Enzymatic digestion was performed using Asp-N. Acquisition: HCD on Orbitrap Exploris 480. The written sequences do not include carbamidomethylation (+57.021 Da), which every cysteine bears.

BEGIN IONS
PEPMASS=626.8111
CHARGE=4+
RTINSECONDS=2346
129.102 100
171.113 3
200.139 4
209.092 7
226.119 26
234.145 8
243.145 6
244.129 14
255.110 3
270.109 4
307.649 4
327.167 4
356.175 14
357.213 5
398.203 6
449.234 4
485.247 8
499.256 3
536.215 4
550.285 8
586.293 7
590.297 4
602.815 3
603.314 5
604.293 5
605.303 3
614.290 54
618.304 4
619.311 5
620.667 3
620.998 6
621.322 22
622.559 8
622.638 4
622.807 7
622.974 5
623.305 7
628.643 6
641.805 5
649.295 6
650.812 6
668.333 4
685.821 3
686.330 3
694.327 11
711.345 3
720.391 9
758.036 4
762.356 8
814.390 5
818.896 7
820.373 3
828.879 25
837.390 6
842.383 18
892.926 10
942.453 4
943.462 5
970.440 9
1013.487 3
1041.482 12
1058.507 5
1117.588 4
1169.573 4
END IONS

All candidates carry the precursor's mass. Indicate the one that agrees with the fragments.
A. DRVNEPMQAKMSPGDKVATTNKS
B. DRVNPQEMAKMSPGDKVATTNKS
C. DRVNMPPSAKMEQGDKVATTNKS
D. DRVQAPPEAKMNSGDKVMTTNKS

The peptide is DRVNEPMQAKMSPGDKVATTNKS (A).

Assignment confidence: 99%
Fragment assignments:
ion	m/z
y2	234.145
y4	449.234
y5	550.285
y6	621.322
y7	720.391
y11	1117.588
y12^2+	602.815
y13^2+	668.333
b4	485.247
b5	614.290
b5^2+	307.649
b6	711.345
b6^2+	356.175
b7	842.383
b8	970.440
b9	1041.482
b10	1169.573
b11^2+	650.812
b12^2+	694.327
b15^2+	828.879
b16^2+	892.926
b17^2+	942.453
b17^3+	628.643
y6-H2O	603.314
y6-NH3	604.293
y20-H2O^2+	1058.507
b2-NH3	255.110
b11-H2O^2+	641.805
b12-NH3^2+	685.821
b14-H2O^2+	762.356
b15-NH3^2+	820.373
a5	586.293
a7	814.390
a9	1013.487
parent-NH3^4+	622.559
internal-VA	171.113
internal-AK	200.139
internal-NK	243.145
internal-DK	244.129
internal-PGD	270.109
internal-PGDK	398.203
parent-NH3^4+ isotope	622.807